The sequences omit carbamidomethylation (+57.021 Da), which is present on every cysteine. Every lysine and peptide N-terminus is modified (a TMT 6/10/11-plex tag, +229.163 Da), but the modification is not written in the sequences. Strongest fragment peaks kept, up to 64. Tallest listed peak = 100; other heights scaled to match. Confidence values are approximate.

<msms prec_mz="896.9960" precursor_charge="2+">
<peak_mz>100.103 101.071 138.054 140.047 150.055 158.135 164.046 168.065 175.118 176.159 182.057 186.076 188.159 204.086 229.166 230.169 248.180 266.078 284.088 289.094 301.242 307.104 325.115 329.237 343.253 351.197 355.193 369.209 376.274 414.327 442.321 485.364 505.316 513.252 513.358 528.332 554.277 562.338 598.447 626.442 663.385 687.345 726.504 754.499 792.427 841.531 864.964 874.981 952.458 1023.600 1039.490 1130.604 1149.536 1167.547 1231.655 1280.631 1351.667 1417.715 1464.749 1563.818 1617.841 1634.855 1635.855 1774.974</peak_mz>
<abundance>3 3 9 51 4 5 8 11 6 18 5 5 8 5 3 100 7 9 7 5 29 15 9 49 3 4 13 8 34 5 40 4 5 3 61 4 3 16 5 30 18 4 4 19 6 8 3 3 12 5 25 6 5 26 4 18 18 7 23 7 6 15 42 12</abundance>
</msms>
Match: VLAIQSCETGEK, 99%
PTMs: only the fixed ones
Elemental formula: C71[13C]8H135N17[15N]2O25S
Theoretical neutral mass: 1791.9806 Da
Share of listed intensity explained: 64%
Bonds covered: 11 of 11
Protein match: Kazal-like domain-containing protein (NEMVEDRAFT_v1g113651, A7SCV8)
Protein positions: 139-150
Species: Nematostella vectensis
Specificity: one end was not made by the enzyme
Identified fragments:
ion	m/z
cleaved tag	230.17
b3	513.36
b1	329.24
b2	442.32
y1	376.27
b4	626.44
a1	301.24
y8	1167.55
y7	1039.49
y11	1464.75
b5	754.50
y4	663.39
y10	1351.67
y9	1280.63
y3	562.34
y6	952.46
b6	841.53
b11	1417.72
y5	792.43
b8	1130.60
y2	505.32
y8-H2O	1149.54
a2	414.33
a4	598.45
a5	726.50
b9	1231.66
a3	485.36
imm(Q)	101.07

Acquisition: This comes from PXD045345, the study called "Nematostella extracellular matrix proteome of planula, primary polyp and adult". Sample: Nematostella vectensis. Recorded for this sample: material: decellularized mesoglea (extracellular matrix). The sample was digested using trypsin. What were the spectra measured on? Q Exactive.